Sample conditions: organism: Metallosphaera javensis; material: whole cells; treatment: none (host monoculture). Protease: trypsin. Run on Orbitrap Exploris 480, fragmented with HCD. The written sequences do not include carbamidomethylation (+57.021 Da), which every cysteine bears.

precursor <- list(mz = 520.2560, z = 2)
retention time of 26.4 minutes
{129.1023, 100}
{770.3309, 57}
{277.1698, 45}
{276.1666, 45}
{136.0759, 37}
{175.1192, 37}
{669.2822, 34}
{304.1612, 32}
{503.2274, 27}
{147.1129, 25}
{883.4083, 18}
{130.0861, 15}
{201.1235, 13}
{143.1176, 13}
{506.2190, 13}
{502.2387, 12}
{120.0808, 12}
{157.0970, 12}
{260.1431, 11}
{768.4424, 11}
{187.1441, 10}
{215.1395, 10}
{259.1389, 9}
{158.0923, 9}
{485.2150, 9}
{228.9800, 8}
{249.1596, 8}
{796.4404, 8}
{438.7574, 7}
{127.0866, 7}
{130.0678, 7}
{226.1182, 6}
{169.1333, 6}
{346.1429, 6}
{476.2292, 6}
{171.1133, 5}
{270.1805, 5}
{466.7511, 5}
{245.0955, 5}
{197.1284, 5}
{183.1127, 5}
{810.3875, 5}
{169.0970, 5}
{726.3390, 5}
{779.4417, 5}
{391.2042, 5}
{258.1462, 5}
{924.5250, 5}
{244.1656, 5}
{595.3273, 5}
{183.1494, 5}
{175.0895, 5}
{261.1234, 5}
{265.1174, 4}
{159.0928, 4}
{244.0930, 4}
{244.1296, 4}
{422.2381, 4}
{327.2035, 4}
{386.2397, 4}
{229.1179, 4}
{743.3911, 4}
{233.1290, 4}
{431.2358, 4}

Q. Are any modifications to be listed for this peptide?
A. None to report.

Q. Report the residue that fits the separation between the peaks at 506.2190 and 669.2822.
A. A residue mass of 163.0633, that of tyrosine (Y), matches the observed gap of 163.0632.

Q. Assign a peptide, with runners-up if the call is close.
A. GVITYSDER [99%]

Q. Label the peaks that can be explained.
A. 129.1023 a2, 136.0759 imm(Y), 157.0970 b2, 158.0923 y1-NH3, 175.1192 y1, 187.1441 internal IT-CO, 197.1284 internal IT-H2O, 215.1395 internal IT, 265.1174 internal TY, 270.1805 b3, 304.1612 y2, 506.2190 y4, 669.2822 y5, 770.3309 y6, 883.4083 y7

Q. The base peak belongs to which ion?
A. m/z 129.1023 is identified as a2, representing the first 2 residues (GV), charge 1+, minus CO.

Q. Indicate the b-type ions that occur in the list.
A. b2 and b3.

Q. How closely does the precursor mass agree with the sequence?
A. Theoretical m/z = 520.2564, thus error = -0.7 ppm.